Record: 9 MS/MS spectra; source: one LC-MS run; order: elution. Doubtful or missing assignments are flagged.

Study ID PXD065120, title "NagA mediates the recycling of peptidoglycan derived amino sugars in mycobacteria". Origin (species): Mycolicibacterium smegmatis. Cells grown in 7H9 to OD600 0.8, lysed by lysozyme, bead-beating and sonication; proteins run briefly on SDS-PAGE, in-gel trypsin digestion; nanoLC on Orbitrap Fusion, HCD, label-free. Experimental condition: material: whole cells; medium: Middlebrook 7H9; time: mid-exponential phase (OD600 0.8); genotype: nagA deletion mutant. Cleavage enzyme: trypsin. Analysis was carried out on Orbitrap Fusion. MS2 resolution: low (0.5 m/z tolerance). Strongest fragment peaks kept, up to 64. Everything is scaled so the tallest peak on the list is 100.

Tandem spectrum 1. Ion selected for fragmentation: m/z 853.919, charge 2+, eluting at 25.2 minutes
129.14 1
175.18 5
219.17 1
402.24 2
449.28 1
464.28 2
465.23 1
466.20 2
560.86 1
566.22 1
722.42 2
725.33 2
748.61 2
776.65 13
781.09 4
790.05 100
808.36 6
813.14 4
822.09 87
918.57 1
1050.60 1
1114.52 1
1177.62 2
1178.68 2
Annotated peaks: 175.18: y(1); 219.17: b(2); 466.20: y(4)
Peptide matches:
* M(+15.99)ASAAQGRPLIEM(+15.99)GSR (fairly high)
Elemental formula: C68H119N23O24S2; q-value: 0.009; Protein: Nicotinate phosphoribosyltransferase (MSMEI_4784, I7G6B0); Protein positions: 139-154

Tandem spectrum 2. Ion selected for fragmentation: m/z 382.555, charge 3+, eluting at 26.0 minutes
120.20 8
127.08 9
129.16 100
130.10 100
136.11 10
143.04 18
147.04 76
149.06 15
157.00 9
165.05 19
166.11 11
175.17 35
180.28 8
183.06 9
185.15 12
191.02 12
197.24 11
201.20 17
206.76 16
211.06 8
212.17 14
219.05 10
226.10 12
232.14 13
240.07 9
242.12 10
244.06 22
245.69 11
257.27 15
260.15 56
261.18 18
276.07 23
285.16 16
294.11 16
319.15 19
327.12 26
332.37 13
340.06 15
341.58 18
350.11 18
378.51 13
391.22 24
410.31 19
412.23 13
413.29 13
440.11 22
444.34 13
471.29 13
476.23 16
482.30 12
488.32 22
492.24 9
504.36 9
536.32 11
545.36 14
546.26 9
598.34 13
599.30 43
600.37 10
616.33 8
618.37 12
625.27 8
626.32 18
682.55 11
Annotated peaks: 129.16: y(1)-18; 147.04: y(1); 206.76: b(4)^2; 319.15: y(3); 412.23: b(4); 488.32: y(9)^2
Peptide matches:
* AVIKRMGADGK (very low)

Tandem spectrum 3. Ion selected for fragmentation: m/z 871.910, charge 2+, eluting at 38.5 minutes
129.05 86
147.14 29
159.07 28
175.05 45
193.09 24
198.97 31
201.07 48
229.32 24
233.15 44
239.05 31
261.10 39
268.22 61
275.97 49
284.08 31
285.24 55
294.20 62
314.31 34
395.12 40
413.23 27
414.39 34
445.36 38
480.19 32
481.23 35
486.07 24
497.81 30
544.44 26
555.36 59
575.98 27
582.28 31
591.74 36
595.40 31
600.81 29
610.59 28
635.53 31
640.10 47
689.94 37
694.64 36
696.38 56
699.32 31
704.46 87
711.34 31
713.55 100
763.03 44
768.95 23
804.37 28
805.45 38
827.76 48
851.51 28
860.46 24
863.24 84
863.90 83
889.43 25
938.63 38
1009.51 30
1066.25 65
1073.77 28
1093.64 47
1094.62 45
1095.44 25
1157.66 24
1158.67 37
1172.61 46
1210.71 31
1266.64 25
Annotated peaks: 159.07: b(2); 175.05: y(1); 275.97: y(2); 863.24: precursor-18^2; 1210.71: b(12)
Peptide matches:
* ASERGSDAMGFTGTVTR (low)

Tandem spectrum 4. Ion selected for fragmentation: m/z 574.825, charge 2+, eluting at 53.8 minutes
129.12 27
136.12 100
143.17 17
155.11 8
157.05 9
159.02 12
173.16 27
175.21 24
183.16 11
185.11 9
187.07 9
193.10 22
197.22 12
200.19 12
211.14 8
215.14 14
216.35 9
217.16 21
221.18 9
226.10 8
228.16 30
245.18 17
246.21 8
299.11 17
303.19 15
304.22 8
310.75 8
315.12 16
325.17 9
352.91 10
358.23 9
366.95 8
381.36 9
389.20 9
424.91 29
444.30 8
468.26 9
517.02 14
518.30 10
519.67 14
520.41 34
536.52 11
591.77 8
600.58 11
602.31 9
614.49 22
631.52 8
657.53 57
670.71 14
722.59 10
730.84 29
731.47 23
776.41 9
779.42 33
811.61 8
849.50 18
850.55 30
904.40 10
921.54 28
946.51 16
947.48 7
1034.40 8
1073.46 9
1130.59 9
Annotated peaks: 157.05: y(1)-18; 175.21: y(1); 200.19: a(2); 211.14: b(2)-17; 228.16: b(2); 299.11: b(3); 389.20: y(3); 518.30: y(4)-18 or y(10)^2; 779.42: y(7); 850.55: y(8); 921.54: y(9); 946.51: a(10)
Peptide matches:
* LNAAGSVFLTR (fairly high)
Elemental formula: C51H85N15O15

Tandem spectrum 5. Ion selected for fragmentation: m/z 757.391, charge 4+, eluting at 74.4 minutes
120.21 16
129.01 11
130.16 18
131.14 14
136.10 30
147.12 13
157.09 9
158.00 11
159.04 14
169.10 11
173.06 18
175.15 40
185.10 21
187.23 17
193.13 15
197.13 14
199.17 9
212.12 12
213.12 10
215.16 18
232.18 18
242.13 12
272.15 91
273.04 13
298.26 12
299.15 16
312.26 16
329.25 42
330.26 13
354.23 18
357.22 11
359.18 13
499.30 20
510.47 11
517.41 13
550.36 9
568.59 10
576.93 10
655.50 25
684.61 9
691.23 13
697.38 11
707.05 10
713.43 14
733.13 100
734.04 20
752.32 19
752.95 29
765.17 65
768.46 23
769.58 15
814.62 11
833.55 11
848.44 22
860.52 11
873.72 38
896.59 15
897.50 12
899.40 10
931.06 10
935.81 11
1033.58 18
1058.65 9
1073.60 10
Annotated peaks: 136.10: imm(Y); 157.09: y(1)-18; 173.06: a(2) or y(3)^2; 175.15: y(1); 232.18: y(2); 329.25: b(3)
Peptide matches:
* AEQATAAYDELAERITHGAQAQRVTLGR (medium)

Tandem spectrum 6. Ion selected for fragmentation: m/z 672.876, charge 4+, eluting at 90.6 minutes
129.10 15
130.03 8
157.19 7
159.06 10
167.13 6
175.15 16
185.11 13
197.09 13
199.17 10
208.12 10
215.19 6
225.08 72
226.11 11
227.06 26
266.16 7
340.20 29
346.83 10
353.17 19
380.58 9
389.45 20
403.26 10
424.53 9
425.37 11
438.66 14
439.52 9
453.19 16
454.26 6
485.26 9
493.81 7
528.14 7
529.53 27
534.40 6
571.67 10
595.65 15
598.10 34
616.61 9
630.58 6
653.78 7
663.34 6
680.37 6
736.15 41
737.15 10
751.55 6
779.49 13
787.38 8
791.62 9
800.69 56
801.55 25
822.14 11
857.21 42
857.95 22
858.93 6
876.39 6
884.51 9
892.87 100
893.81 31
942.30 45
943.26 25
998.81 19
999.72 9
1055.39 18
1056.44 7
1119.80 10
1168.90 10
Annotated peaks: 157.19: y(1)-18; 175.15: y(1); 389.45: y(3) or b(8)^2; 453.19: b(4); 454.26: b(4) 13C; 529.53: y(14)^3; 751.55: b(15)^2; 787.38: y(6); 800.69: b(16)^2
Peptide matches:
* (-17.03)-QPFPGPGLGIRIVGEVTAERLETLR (very low)

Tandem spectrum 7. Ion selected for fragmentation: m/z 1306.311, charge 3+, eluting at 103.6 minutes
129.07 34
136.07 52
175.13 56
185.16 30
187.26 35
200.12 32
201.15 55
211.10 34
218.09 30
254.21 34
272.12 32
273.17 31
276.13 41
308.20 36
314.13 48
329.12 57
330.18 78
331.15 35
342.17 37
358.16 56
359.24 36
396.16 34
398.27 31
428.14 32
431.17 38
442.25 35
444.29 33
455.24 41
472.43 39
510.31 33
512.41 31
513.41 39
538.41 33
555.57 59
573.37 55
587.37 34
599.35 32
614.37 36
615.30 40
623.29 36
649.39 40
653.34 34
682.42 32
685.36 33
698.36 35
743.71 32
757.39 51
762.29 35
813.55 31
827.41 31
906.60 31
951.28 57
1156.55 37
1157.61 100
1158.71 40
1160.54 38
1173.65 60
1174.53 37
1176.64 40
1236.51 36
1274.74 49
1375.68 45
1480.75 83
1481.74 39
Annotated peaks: 136.07: imm(Y); 175.13: y(1); 200.12: a(2); 276.13: y(2); 455.24: b(9)^2; 698.36: y(6)
Peptide matches:
* ARGANILGRLMGASVTSDGYHIVAPDPNGEQAGYAMTR (low)

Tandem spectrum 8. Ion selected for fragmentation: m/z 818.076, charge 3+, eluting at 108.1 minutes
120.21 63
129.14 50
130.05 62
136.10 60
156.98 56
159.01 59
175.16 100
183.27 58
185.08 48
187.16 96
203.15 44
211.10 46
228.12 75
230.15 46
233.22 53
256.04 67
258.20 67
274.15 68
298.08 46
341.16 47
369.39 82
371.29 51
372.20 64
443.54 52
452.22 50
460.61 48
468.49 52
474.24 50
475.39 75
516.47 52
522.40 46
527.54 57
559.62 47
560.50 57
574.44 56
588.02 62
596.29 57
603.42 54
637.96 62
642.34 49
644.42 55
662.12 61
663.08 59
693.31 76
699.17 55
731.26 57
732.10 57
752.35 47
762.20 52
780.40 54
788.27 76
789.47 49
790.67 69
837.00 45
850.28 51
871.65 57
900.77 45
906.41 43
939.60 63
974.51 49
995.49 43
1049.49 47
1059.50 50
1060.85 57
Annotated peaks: no ion series assigned
Peptide matches: unknown

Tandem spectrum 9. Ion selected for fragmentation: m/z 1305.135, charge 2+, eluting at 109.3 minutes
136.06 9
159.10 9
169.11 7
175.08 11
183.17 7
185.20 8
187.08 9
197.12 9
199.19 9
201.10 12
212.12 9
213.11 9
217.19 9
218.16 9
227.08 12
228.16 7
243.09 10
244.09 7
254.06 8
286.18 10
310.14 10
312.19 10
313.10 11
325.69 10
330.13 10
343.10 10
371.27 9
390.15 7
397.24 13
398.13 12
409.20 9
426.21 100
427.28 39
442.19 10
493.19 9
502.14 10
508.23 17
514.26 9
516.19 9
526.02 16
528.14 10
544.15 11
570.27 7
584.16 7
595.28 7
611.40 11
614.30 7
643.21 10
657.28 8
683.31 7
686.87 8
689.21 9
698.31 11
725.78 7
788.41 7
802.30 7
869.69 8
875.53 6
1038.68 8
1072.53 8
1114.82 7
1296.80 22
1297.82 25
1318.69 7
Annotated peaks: 175.08: y(1); 199.19: b(2)-18; 217.19: b(2); 254.06: y(2)-18; 312.19: b(3)-18 or y(3)-17; 330.13: b(3); 409.20: y(4)-17; 426.21: y(4); 427.28: y(4) 13C; 516.19: a(5); 544.15: b(5); 657.28: b(6); 788.41: b(7); 1318.69: y(12)
Peptide matches:
* ESLLTLMGPSDM(+15.99)FGELAIFDPGPR (medium)
* ESLLTLM(+15.99)GPSDMFGELAIFDPGPR (very low)
Positional isomers that this scan does not fully resolve.
Protein: CRP-like cAMP-activated global transcriptional regulator (MSMEG_0539, A0QPW2); Protein positions: 66-89